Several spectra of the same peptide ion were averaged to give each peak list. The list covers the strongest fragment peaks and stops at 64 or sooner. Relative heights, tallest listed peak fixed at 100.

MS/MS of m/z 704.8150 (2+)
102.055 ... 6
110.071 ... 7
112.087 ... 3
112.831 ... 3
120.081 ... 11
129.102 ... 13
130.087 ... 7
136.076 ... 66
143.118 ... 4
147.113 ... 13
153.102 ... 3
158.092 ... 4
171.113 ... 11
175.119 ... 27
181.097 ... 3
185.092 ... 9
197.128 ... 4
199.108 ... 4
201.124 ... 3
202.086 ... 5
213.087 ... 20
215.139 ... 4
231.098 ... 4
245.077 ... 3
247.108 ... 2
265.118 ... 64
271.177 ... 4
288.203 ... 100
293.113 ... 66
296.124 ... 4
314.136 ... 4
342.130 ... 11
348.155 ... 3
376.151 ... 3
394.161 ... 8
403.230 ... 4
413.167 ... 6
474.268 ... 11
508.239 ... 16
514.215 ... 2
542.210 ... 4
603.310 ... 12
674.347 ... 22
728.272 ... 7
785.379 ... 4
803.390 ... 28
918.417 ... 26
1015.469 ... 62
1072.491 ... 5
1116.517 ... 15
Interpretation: YETPDEAEADIR, near certain
Modifications: none | Chemical formula: C59H89N15O25 | Explained intensity: 87% | Bond coverage: 10 of 11 | Protein match: 2-methylcitrate synthase (prpC, P31660)
Peak labels: 175.119 is y1, 288.203 is y2, 403.230 is y3, 474.268 is y4, 603.310 is y5, 674.347 is y6, 803.390 is y7, 918.417 is y8, 1015.469 is y9, 508.239 is y9(2+), 1116.517 is y10, 293.113 is b2, 394.161 is b3, 158.092 is y1-NH3, 271.177 is y2-NH3, 785.379 is y7-H2O, 376.151 is b3-H2O, 265.118 is a2, 171.113 is internal TP-CO, 181.097 is internal TP-H2O, 185.092 is internal PD-CO, 199.108 is internal TP, 213.087 is internal PD, 231.098 is internal ET, 245.077 is internal DE, 296.124 is internal TPD-H2O, 314.136 is internal TPD, 342.130 is internal PDE, 413.167 is internal PDEA, 542.210 is internal PDEAE, 102.055 is immonium E, 112.087 is immonium R-NH3, 136.076 is immonium Y

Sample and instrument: Material from Escherichia coli was analysed. Peptide fragmentation: HCD.